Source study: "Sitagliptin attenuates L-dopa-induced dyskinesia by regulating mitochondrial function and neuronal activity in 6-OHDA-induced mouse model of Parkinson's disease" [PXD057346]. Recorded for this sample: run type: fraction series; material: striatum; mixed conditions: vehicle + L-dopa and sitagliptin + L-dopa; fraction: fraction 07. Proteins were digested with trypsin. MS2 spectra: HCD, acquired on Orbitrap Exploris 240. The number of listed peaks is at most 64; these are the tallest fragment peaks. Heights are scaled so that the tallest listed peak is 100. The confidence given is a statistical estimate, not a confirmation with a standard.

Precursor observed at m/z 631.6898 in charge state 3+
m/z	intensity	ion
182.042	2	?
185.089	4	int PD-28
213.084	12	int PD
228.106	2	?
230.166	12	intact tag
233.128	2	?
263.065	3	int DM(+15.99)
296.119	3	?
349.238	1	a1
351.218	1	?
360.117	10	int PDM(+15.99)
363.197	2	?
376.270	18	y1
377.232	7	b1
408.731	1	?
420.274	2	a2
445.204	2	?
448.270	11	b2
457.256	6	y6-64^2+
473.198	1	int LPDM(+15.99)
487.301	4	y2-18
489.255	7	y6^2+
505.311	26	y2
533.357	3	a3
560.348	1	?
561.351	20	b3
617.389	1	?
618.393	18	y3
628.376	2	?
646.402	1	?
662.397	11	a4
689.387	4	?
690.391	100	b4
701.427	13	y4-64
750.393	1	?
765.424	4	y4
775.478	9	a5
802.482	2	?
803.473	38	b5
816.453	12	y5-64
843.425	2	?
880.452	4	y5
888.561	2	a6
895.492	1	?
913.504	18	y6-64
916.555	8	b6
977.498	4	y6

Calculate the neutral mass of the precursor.
By the relation M = (m/z − 1.00728) × 3, M is 1892.048 Da.

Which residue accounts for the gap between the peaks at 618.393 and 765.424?
That is a gap of 147.031, so it matches methionine (M) with oxidation (residue mass 147.035).

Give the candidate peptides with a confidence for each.
(+229.16)-FALEILPDM(+15.99)LEK(+229.16)
Conf.: 99%
Other candidates: nothing close

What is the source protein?
Interleukin-1 receptor accessory protein-like 1 (Il1rapl1, P59823), residues 429 to 440.

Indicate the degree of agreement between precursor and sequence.
The m/z should be 631.6984 in theory, so the error is -13.7 ppm.